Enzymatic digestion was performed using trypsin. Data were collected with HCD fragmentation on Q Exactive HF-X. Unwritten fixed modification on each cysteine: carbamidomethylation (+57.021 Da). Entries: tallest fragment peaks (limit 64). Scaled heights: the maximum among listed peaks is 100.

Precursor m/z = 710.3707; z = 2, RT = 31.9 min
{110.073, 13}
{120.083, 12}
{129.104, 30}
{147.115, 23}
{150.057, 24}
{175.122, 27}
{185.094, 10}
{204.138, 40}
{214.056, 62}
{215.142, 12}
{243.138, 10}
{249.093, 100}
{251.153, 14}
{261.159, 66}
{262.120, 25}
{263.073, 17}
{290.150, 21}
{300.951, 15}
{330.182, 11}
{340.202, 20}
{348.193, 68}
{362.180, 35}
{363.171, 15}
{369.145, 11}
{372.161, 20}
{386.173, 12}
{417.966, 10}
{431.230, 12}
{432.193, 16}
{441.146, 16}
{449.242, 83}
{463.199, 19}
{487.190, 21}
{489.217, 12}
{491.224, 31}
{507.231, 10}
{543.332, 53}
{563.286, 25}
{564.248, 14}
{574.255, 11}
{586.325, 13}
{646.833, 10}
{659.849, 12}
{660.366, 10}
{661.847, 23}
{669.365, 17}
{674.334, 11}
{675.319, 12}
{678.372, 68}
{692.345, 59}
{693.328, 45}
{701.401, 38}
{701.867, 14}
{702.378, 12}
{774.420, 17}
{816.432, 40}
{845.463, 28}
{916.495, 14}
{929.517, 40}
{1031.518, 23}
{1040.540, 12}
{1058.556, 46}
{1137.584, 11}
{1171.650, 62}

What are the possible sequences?
TM(ox)IELDGTPNKGK (99%)

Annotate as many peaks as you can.
129.104  y1-H2O
147.115  y1
185.094  b2-CH4SO
204.138  y2
249.093  b2
340.202  internal-PNK
362.180  b3
491.224  b4
543.332  y5
586.325  y11^2
659.849  y12^2
678.372  parent-CH4SO^2
701.401  y7
816.432  y8
929.517  y9
1040.540  y10-H2O
1058.556  y10
1171.650  y11